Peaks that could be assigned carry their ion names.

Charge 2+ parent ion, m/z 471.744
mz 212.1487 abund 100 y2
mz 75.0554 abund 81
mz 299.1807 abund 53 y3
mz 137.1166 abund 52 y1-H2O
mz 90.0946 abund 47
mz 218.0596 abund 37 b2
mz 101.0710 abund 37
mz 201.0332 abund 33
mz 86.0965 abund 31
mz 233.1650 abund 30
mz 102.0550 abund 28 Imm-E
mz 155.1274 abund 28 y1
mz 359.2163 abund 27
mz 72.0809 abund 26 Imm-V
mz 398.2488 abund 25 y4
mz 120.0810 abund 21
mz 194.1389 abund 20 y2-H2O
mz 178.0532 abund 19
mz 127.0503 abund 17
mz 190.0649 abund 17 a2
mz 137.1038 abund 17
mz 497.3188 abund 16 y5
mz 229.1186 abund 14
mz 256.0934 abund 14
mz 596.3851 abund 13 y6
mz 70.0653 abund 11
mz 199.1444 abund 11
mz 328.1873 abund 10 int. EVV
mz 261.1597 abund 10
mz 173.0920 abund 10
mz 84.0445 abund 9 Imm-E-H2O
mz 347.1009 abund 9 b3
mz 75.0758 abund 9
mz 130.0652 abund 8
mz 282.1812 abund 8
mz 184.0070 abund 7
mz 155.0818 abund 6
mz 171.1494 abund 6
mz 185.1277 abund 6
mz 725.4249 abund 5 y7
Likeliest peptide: GC[+57.0215]EVVVSGK[+8.0142]
Est. probability: 99%
Next best: none
Theoretical neutral mass: 941.4732 Da
Intensity explained: 48%
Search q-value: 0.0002
Protein: Small ribosomal subunit protein uS3 (RPS3, P23396)
Location: 133-141
Organism: Homo sapiens
Precursor neutral mass: 941.473 Da
Order taken from the database: G1-C2

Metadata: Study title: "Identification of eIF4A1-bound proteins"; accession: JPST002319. The sample analysed here came from Homo sapiens. Proteins were subjected to digestion with trypsin. What were the spectra measured on? Q Exactive.